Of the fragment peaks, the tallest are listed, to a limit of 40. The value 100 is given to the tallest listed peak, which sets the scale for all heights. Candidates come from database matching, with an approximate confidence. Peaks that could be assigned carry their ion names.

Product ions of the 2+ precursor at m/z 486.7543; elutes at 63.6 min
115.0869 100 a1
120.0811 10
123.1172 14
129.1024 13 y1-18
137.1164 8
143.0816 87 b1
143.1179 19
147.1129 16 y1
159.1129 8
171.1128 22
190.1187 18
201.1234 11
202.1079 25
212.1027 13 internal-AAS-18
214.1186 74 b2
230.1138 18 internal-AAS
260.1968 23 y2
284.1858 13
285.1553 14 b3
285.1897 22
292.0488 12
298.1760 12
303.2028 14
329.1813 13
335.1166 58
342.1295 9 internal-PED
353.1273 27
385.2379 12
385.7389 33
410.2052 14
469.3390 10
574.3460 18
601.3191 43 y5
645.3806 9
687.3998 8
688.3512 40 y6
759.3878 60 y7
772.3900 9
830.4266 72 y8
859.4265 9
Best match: [Carbamyl]-VAASPEDIK (prob. 99%)
Modifications: carbamylation on the N-terminus | Molecular formula: C41H69N11O16 | Calculated monoisotopic mass: 971.4924 Da | Error: +1.7 ppm | Matched intensity: 58% | Cleavages seen: 6 of 8 | Organism: Homo sapiens | Observed mass: 971.494 Da | Order not shown by the fragments: P5-D7

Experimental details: Taxonomy: Homo sapiens. The proteins had been digested by trypsin. Which fragmentation method? HCD.